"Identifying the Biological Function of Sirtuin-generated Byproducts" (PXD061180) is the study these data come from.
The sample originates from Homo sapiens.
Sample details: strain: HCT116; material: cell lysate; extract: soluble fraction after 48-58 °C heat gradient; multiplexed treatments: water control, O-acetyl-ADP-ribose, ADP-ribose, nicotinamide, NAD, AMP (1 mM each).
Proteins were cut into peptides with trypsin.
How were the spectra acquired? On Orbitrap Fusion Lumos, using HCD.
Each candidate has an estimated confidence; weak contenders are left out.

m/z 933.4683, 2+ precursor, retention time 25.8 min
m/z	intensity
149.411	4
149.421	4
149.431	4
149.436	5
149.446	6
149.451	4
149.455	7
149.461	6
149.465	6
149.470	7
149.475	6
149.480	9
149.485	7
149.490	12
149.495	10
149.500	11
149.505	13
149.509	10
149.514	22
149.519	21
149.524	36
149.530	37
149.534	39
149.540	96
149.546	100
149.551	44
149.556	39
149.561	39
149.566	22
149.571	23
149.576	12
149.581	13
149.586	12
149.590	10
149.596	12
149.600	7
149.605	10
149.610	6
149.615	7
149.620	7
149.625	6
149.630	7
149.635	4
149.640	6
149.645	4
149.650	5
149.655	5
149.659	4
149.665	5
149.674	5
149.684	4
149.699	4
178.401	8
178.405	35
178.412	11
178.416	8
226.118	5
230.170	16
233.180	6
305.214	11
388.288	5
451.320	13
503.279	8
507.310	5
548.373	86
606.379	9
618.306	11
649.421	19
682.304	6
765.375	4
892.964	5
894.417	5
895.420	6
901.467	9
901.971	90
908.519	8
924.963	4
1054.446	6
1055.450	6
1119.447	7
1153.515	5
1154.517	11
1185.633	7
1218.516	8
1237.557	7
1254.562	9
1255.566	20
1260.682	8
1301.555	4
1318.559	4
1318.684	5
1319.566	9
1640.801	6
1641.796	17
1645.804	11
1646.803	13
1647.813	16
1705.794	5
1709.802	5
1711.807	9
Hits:
  (tmtpro)-M(ox)DDFEC(cam)VTPK(tmtpro)	high
Precursor error: +1.3 ppm; Share of listed intensity explained: 16%; Backbone bonds with an ion: 5 of 9; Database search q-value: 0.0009; Taxon: Homo sapiens; Precursor neutral mass: 1864.922 Da; Stretches of unproven order: M1-D3, F4-E5, C6-V7
What each peak is: 305.214 (cleaved tag) | 451.320 (y1) | 503.279 (b2-64) | 548.373 (y2) | 618.306 (b3-64) | 649.421 (y3) | 682.304 (b3) | 765.375 (b4-64) | 894.417 (b5-64) | 895.420 (b5-64 M+1) | 901.467 (parent-64^2+) | 908.519 (y5) | 1054.446 (b6-64) | 1055.450 (b6-64 M+1) | 1153.515 (b7-64) | 1254.562 (b8-64) | 1318.559 (b8)